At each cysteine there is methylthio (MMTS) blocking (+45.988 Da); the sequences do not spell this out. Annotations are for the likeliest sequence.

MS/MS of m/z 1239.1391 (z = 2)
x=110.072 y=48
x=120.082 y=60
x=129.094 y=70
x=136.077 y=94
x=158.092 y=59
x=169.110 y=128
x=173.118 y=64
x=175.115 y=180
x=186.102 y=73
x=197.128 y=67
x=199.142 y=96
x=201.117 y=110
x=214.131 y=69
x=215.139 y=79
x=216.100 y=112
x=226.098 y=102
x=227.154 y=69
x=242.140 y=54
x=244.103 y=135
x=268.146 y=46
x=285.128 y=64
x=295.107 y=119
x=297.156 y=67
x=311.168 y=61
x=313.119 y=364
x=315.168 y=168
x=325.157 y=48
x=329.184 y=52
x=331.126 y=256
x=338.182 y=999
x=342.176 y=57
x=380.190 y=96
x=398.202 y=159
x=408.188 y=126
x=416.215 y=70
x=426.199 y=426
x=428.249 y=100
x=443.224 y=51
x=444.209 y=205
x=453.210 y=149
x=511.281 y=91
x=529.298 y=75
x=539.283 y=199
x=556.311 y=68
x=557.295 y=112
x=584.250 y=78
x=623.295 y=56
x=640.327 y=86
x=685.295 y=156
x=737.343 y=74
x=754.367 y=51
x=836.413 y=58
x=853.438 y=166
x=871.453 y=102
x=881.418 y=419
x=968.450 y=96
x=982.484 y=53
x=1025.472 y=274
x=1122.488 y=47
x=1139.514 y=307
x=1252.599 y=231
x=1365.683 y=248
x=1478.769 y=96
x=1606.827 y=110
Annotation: y2 at 338.18, y3 at 453.21, y4 at 584.25, y5 at 685.30, y7 at 881.42, y8 at 968.45, y9 at 1025.47, y10 at 1139.51, y11 at 1252.60, y12 at 1365.68, y13 at 1478.77, y14 at 1606.83, b3 at 331.13, b4 at 444.21, b5 at 557.30, b8 at 871.45, y1-NH3 at 158.09, y10-NH3 at 1122.49, b4-H2O at 426.20, b5-H2O at 539.28, b6-H2O at 640.33, b7-H2O at 754.37, b9-NH3 at 982.48, a2 at 216.10, a4 at 416.22, a5 at 529.30, PV internal at 197.13, IT internal at 215.14, NSL-H2O internal at 297.16, NSL internal at 315.17, ITN internal at 329.18, NVQ internal at 342.18, NSLI internal at 428.25, TNVQ internal at 443.22, imm Y at 136.08
Suggested sequence: ENSLITNVQILLNGSPVTMDYR, confident
PTMs: none | Theoretical neutral mass: 2476.2632 Da | Mass error: +0.2 ppm | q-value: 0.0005

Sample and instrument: The analysed material came from Solanum tuberosum. Recorded for this sample: material: tuber tissue. Peptides were produced with trypsin as the protease. Instrument: Q Exactive.